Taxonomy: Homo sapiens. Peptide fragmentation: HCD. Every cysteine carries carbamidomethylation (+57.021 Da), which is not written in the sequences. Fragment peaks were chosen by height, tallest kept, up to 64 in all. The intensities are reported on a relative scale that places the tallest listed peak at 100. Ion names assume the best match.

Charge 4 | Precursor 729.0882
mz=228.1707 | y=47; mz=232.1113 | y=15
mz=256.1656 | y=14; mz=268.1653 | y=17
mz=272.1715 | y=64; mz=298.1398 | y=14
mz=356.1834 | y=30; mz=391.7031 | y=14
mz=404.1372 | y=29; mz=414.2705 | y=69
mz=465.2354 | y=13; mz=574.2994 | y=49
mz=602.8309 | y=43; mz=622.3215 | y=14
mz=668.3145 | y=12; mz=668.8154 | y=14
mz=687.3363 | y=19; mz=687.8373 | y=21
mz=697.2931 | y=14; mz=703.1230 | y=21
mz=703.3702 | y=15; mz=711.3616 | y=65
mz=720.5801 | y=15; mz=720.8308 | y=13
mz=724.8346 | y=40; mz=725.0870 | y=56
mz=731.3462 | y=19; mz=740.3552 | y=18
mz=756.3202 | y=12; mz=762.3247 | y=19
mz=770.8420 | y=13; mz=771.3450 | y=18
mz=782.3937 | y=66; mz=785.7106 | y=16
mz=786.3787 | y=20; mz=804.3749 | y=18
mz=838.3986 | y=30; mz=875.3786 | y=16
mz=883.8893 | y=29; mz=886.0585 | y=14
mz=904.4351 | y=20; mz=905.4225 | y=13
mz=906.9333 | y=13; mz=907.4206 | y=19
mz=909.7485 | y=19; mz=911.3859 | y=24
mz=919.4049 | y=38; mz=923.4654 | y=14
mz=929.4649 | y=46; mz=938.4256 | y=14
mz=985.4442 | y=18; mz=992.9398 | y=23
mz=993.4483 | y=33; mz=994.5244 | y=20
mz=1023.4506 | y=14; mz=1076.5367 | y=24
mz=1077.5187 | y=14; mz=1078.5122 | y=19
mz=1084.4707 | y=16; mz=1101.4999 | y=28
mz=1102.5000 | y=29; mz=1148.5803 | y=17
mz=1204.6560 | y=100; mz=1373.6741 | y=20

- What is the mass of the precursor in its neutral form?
  Neutral mass = 4 × (m/z − 1.00728) = 2912.324 Da.

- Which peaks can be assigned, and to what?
  * 414.2705 = y4
* 574.2994 = y5 +C
* 711.3616 = y6 +H
* 356.1834 = y6++
* 782.3937 = y7 +A
* 391.7031 = y7++
* 929.4649 = y8 +F
* 465.2354 = y8++
* 1076.5367 = y9 +F
* 1373.6741 = y12 +PEA
* 687.3363 = y12++
* 838.3986 = y15++ +SQS
* 906.9333 = y16++ +H
* 804.3749 = y22+++
* 668.3145 = y24++++ +CV
* 909.7485 = y25+++ +G
* 404.1372 = b3 +WGC
* 697.2931 = b6 +VGH
* 938.4256 = b9 +GAL
* 1101.4999 = b10 +Y
* 770.8420 = b14++
* 883.8893 = b16++ +PE
* 919.4049 = b17++ +A
* 992.9398 = b18++ +F
* 786.3787 = y14-NH3++
* 762.3247 = b14-NH3++
* 875.3786 = b16-NH3++
* 724.8346 = precursor-NH3++++
* 268.1653 = internal PGI
* 298.1398 = internal PEA
* 687.8373 = y12++ M+1
* 725.0870 = precursor-NH3++++ M+1
* 771.3450 = b14++ M+1
* 993.4483 = b18++ M+1
* 1102.5000 = b10 M+1

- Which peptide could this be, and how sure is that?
  WGCVGHGALYHSQSPEAFFAHCPGIK (confident, 99%)